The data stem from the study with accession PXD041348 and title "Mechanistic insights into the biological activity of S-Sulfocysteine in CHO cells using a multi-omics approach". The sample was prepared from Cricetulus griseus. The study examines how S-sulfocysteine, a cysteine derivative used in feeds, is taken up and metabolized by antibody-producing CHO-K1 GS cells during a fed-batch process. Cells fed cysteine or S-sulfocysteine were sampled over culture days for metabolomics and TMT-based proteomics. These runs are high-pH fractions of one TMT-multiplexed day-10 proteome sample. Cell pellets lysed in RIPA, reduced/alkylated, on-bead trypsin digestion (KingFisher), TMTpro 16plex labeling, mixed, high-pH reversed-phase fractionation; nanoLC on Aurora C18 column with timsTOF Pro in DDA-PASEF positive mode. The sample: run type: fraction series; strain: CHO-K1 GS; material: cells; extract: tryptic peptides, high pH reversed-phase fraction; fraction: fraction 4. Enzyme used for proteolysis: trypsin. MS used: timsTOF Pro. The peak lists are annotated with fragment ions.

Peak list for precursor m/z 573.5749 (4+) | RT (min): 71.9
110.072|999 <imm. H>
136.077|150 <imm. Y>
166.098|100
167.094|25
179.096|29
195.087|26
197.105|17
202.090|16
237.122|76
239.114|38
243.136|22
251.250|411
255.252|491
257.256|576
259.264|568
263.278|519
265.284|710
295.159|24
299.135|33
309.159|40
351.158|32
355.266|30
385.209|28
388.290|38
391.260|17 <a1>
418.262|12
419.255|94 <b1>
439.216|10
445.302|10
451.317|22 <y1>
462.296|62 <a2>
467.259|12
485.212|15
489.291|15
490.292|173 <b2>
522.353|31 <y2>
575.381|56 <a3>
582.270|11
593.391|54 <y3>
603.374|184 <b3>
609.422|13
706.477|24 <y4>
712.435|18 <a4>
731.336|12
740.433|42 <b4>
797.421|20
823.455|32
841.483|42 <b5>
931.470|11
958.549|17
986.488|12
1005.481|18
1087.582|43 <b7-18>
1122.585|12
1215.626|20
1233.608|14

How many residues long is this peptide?
It has 16 residues.

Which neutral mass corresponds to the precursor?
2290.270 Da, the result of (m/z minus 1.00728) times 4.

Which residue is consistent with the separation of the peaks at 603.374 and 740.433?
The observed gap, 137.059, agrees with the residue mass of histidine (H), 137.059.

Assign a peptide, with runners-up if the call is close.
[TMTpro]-NAIHTYTQAGSHLAAK[TMTpro] (99%)